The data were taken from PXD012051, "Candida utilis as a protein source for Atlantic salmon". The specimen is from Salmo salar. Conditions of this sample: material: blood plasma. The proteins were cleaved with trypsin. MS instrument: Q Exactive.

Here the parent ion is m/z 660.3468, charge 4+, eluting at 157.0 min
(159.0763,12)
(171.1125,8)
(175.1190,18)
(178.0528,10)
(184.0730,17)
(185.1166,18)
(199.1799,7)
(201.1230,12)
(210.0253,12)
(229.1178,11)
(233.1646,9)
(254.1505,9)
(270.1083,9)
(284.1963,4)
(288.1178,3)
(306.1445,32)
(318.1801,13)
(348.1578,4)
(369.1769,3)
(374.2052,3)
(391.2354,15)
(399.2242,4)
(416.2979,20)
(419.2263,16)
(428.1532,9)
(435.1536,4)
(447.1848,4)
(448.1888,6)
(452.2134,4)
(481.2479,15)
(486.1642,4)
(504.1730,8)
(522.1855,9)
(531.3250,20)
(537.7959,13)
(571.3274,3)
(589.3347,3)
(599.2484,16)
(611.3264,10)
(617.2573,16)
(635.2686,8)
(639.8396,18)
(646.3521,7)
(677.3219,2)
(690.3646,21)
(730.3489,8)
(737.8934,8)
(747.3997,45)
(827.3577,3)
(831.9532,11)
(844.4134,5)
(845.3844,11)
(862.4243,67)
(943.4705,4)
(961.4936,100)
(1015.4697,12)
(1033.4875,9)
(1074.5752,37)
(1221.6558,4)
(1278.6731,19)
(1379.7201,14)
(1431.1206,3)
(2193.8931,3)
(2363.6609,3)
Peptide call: DATM[+15.9949]SILDIGLLTGFIVDTDDLKR
Assignment confidence: very high
Modifications: oxidation on M4; Elemental formula: C115H192N28O40S; Calculated monoisotopic mass: 2637.3571 Da; Precursor mass error: +0.4 ppm; Bond coverage: 17 of 23; Residues whose order the peaks leave open: D1-T3, L7-I9, L22-K23
Annotated peaks: a2 = 159.0763, internal-IG = 171.1125, y1 = 175.1190, internal-SI = 201.1230, internal-LD = 229.1178, b3-H2O = 270.1083, internal-IGL = 284.1963, b3 = 288.1178, internal-TGF = 306.1445, internal-GFI = 318.1801, internal-M[+15.9949]SI = 348.1578, y6++ = 374.2052, internal-LDIG = 399.2242, y3 = 416.2979, internal-LTGF = 419.2263, b4 = 435.1536, y8++ = 481.2479, b5-H2O = 504.1730, b5 = 522.1855, y4 = 531.3250, y9++ = 537.7959, y10++ = 611.3264, b6-H2O = 617.2573, b6 = 635.2686, y11++ = 639.8396, y5 = 646.3521, y12++ = 690.3646, b7-H2O = 730.3489, y13-H2O++ = 737.8934, y6 = 747.3997, y15++ = 831.9532, y7-H2O = 844.4134, b8-H2O = 845.3844, y7 = 862.4243, y8-H2O = 943.4705, y8 = 961.4936, b10-H2O = 1015.4697, b10 = 1033.4875, y9 = 1074.5752, y10 = 1221.6558, y11 = 1278.6731, y12 = 1379.7201